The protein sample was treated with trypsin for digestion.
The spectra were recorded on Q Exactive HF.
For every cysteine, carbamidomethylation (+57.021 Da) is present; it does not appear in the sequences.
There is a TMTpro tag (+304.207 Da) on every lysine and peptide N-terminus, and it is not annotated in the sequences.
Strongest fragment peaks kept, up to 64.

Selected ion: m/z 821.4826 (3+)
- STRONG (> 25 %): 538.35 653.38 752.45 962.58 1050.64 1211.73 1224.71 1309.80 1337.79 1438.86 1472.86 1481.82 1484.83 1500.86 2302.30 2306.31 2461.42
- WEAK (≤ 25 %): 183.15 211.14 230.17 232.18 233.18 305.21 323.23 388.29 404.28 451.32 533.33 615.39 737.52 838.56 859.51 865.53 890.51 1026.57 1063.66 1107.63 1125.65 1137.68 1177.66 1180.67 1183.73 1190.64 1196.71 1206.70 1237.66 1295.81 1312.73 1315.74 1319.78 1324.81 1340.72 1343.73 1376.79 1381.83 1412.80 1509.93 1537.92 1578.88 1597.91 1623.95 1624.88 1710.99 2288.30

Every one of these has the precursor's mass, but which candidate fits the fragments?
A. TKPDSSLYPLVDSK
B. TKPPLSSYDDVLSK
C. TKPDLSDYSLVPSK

Answer: A

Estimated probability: 99%
Ions assigned: b8 1500.86, y6 962.58, b7 1337.79, b6 1224.71, y3 653.38, b4 1050.64, a8 1472.86, a7 1309.80, y4 752.45, y2 538.35, y1 451.32, y7 1125.65, b2 838.56, y5 865.53, tag ion 305.21, b10 1710.99, b7-H2O 1319.78, a6 1196.71, internal PL-CO 183.15, y10 1412.80, internal PL 211.14, b9 1597.91, b5 1137.68, b6-H2O 1206.70, y7-H2O 1107.63, y12 1624.88